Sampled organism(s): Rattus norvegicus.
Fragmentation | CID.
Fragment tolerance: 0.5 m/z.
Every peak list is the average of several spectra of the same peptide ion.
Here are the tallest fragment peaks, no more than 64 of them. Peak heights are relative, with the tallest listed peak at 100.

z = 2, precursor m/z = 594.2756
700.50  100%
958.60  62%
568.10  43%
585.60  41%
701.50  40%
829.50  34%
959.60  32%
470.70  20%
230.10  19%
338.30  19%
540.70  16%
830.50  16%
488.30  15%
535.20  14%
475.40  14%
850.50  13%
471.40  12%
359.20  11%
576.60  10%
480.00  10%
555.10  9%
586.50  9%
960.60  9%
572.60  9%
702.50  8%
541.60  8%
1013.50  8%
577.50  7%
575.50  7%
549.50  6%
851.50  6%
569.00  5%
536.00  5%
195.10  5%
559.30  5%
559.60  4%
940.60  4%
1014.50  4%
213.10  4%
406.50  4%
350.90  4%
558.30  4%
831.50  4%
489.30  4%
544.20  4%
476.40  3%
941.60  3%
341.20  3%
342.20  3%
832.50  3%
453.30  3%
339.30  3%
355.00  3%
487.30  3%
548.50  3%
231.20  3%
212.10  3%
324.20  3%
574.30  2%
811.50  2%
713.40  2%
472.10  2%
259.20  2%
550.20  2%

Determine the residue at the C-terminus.
That is arginine (R).

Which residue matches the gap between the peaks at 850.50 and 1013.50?
The two peaks differ by 163.00; this matches tyrosine (Y), residue mass 163.06.

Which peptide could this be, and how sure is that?
#1 TQEEPQHYR [almost certain]

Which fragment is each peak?
230.10 b2; 338.30 y2; 341.20 b3-H2O; 350.90 y5^2+; 359.20 b3; 475.40 y3; 476.40 y3 isotope; 480.00 y7^2+; 488.30 b4; 489.30 b4 isotope; 585.60 parent-H2O^2+; 700.50 y5; 701.50 y5 isotope; 713.40 b6; 811.50 y6-H2O; 829.50 y6; 830.50 y6 isotope; 850.50 b7; 851.50 b7 isotope; 940.60 y7-H2O; 958.60 y7; 959.60 y7 isotope; 1013.50 b8; 1014.50 b8 isotope